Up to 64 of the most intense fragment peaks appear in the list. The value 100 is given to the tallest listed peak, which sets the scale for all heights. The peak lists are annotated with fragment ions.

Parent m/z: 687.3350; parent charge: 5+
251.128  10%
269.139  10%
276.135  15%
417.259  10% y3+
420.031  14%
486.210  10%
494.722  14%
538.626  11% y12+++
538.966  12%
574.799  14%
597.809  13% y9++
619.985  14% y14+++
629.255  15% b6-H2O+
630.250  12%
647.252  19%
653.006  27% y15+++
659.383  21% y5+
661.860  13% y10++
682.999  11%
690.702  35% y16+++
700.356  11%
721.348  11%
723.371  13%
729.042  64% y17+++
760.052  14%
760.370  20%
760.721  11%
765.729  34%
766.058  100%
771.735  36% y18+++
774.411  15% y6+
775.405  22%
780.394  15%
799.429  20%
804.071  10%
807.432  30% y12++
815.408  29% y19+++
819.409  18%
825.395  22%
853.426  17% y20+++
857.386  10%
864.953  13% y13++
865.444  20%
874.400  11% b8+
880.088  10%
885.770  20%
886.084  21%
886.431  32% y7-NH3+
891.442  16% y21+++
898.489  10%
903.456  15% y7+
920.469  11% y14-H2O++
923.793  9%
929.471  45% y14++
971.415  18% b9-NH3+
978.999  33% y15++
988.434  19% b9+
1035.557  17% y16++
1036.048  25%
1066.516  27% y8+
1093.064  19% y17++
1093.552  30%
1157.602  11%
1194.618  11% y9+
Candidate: TSQNSELNNMQDLVEDYKKKYEDEINKR at M+1 (prob. 90%)
Modifications: none | Elemental formula: C144H231N41O54S | Intensity explained: 50% | Taxon: Homo sapiens | Precursor neutral mass: 3431.639 Da (M+1 peak)

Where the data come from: The sample originates from Homo sapiens. enzyme=trypsin. These are HCD spectra.